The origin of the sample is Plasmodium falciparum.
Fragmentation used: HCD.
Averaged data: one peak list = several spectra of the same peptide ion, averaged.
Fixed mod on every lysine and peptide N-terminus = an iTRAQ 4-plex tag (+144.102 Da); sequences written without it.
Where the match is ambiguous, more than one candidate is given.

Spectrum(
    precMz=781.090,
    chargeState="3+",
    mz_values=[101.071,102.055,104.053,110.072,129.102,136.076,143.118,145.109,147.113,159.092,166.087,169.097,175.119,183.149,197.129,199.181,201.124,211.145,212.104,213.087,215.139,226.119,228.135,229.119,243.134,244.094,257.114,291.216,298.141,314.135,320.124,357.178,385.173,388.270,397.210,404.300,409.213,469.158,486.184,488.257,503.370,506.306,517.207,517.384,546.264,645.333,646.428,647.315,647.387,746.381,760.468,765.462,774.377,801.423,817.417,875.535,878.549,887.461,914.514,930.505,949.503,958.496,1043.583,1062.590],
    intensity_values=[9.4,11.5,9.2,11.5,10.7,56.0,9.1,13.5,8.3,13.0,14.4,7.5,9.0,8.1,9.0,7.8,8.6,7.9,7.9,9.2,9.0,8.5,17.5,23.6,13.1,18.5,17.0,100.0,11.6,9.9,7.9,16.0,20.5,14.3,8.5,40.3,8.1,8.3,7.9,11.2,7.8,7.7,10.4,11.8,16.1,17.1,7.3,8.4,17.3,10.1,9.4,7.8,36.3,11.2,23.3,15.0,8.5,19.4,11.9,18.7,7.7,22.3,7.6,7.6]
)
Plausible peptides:
1) DATNVELAFTM[+15.9949]ITQELIK [high, 99%]
Modifications: oxidation on M11
Molecular formula: C98[13C]6H173N23[15N]2O33S
Residues whose order the peaks leave open: D1-N4, F9-I12, T13-Q14
Peak identities: y1 (291.216), y2 (404.300), b6 (774.377), b8 (958.496), b7 (887.461), a8 (930.505), b5 (645.333), b4 (546.264), y6 (875.535), intact tag (145.109), y3 (517.384), imm E (102.055), a6 (746.381), imm Q (101.071), imm M (104.053), y4 (646.428)